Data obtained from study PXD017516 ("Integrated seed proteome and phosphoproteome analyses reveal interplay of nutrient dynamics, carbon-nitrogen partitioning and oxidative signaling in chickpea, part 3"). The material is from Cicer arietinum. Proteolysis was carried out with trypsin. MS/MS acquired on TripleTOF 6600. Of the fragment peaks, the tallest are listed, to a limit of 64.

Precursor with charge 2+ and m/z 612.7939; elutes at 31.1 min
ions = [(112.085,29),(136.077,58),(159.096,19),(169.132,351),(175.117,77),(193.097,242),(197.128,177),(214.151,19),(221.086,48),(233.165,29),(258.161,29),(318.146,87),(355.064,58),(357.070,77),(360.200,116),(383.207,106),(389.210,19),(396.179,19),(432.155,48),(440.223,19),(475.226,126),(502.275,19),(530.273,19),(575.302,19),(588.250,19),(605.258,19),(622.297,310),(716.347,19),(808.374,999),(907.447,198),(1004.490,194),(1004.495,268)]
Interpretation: GYPVWFDANR
Probability: 99%
Could also be: none in contention
Theoretical neutral mass: 1223.5724 Da
Intensity explained: 82%
Backbone bonds with an ion: 7 of 9
Source protein: glycerate dehydrogenase (LOC101496862, A0A1S2Y1W0)
Taxon: Cicer arietinum
Precursor neutral mass: 1223.573 Da
Annotation: {"Imm-Y": 136.077, "internal-PV-CO": 169.132, "y1": 175.117, "a2": 193.097, "internal-PV": 197.128, "b3": 318.146, "y3": 360.200, "internal-PVW": 383.207, "y6-NH3++": 396.179, "y4": 475.226, "internal-PVWF": 530.273, "y5": 622.297, "y6": 808.374, "y7": 907.447, "y8": 1004.495}